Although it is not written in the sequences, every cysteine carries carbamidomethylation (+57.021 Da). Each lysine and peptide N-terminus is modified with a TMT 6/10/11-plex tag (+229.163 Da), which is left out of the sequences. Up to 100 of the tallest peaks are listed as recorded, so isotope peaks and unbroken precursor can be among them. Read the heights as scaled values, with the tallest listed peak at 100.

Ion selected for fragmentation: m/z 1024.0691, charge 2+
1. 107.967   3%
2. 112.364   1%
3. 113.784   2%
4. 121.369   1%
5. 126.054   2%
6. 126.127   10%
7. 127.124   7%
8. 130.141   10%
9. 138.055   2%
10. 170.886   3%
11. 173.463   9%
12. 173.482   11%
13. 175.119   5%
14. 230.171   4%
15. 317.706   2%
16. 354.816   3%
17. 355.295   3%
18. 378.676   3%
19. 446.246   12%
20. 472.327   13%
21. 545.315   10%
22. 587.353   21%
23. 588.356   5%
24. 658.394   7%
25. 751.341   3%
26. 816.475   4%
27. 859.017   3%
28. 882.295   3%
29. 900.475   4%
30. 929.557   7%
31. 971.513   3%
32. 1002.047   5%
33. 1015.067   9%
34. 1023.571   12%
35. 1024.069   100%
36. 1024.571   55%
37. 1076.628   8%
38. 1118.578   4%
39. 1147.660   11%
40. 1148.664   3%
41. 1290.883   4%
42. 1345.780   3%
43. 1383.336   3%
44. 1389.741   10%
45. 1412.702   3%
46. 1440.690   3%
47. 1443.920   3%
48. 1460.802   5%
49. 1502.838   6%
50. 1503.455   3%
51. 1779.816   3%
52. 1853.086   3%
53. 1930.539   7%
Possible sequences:
1. TDVIGTLFAPTN(+0.98)DAIIR, probability 99%
Modifications: deamidation on N12; Monoisotopic mass: 2046.1200 Da; Explained intensity: 77%; Taxon: Chlamydomonas reinhardtii; Observed mass: 2046.124 Da; Order not shown by the fragments: T1-D2, G5-T6, P10-T11, A14-I16
Annotated peaks: 1024.07 [precursor++], 1024.57 [precursor++ isotope], 587.35 [y5], 472.33 [y4], 446.25 [b2], 1147.66 [b9], 130.14 [tag reporter], 1389.74 [y13], 545.32 [b3], 126.13 [tag reporter], 1015.07 [precursor-H2O++], 1076.63 [b8], 658.39 [b4], 127.12 [tag reporter], 929.56 [b7], 1502.84 [y14], 175.12 [y1], 588.36 [y5 isotope], 1460.80 [b12], 816.48 [b6], 900.48 [y8], 230.17 [tag ion], 1118.58 [y10], 971.51 [y9], 1148.66 [b9 isotope], 1345.78 [b11]

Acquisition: The sample under study is from Chlamydomonas reinhardtii. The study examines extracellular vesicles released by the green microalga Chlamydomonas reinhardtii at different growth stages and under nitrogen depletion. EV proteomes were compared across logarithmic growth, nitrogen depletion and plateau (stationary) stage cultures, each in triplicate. Sample conditions: material: extracellular vesicles from culture medium. The digest was prepared with trypsin. Fragmentation was carried out by HCD, with Orbitrap Fusion as the instrument.